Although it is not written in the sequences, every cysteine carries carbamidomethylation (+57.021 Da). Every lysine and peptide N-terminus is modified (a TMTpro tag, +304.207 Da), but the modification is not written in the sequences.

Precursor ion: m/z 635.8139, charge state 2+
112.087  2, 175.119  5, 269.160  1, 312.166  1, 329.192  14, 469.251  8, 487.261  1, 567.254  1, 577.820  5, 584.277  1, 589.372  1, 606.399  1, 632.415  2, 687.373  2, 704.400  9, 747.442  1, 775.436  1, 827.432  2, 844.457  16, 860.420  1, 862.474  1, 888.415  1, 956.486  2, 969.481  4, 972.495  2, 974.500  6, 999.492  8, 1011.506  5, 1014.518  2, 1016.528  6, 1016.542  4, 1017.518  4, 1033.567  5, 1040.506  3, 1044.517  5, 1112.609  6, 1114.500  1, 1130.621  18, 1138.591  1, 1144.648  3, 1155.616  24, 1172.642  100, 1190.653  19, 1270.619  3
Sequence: QRDAS(ph)PGR (prob. 0.99)
Calculated monoisotopic mass: 1269.6152 Da
Intensity explained: 21%
Backbone bonds with an ion: 5 of 7
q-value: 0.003
Protein: Synapsin-1 (Syn1, P09951)
Taxon: Rattus norvegicus
Marked peaks:
b5-H3PO4 844.46
y3 329.19
b3 704.40
y5-H3PO4 469.25
y1 175.12
parent 1270.62
imm(R-NH3) 112.09
b3-NH3 687.37
y3-NH3 312.17
y6-H3PO4 584.28
b4 775.44
a4 747.44
b2 589.37

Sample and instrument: Sample: Rattus norvegicus. The sample: material: hippocampus; time: aged (70 weeks old at start); extract: phosphopeptide enrichment; tmt mix: ethanol gavage and water gavage rats; fraction: 11. Digestion was done with trypsin. The instrument was Q Exactive HF.